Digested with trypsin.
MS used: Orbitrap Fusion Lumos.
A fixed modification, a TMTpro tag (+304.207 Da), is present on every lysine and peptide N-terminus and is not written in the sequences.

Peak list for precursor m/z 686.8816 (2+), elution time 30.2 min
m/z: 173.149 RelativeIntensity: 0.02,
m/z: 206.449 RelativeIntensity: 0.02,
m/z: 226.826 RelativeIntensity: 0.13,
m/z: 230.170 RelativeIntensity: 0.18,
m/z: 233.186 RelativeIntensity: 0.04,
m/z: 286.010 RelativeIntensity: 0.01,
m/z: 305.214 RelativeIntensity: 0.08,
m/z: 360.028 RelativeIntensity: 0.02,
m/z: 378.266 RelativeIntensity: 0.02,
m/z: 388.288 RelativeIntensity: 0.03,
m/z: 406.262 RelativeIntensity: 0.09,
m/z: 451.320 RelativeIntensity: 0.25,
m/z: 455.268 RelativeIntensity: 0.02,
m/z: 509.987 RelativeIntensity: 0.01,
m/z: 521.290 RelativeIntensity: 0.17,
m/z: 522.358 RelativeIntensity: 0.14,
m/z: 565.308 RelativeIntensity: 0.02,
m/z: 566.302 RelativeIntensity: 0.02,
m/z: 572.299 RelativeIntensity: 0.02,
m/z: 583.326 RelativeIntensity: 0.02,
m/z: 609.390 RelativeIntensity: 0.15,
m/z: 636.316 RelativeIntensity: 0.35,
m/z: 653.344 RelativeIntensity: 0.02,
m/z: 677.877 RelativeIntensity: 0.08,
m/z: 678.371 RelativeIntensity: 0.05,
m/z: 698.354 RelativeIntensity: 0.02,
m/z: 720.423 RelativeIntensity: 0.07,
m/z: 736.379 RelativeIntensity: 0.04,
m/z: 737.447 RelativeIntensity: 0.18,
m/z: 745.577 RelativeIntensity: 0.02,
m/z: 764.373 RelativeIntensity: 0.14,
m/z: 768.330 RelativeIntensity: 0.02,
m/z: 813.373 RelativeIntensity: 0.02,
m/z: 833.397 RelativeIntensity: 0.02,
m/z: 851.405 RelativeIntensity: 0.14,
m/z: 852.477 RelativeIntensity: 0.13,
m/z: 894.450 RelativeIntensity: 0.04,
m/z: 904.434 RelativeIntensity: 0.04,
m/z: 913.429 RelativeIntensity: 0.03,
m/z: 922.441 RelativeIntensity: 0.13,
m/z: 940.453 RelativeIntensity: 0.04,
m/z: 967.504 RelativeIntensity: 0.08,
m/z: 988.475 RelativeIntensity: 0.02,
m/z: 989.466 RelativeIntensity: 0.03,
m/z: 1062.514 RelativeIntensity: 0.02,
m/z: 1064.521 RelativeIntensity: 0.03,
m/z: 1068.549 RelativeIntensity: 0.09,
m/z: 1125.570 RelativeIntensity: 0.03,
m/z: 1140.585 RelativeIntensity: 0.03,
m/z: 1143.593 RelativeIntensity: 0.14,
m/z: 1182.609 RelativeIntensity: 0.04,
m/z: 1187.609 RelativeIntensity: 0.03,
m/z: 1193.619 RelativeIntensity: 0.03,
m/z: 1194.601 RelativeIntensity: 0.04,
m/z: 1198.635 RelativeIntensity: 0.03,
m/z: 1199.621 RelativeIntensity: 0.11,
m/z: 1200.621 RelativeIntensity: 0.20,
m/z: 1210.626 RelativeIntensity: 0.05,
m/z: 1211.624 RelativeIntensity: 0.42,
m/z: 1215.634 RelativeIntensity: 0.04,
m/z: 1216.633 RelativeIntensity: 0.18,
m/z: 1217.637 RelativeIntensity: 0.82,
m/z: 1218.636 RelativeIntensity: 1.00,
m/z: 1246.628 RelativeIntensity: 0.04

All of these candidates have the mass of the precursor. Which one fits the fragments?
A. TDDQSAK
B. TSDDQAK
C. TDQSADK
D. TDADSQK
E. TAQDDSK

Which one? A, TDDQSAK.

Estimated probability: 99%
Fragment matches: tag ion 305.21 | a1 378.27 | b1 406.26 | y1 451.32 | b2 521.29 | y2 522.36 | y3 609.39 | b3 636.32 | p-H2O 2+ 677.88 | p-NH3 2+ 678.37 | y4-NH3 720.42 | a4 736.38 | y4 737.45 | b4 764.37 | b5-H2O 833.40 | b5 851.41 | y5 852.48 | a6 894.45 | b6-H2O 904.43 | b6 922.44 | y6 967.50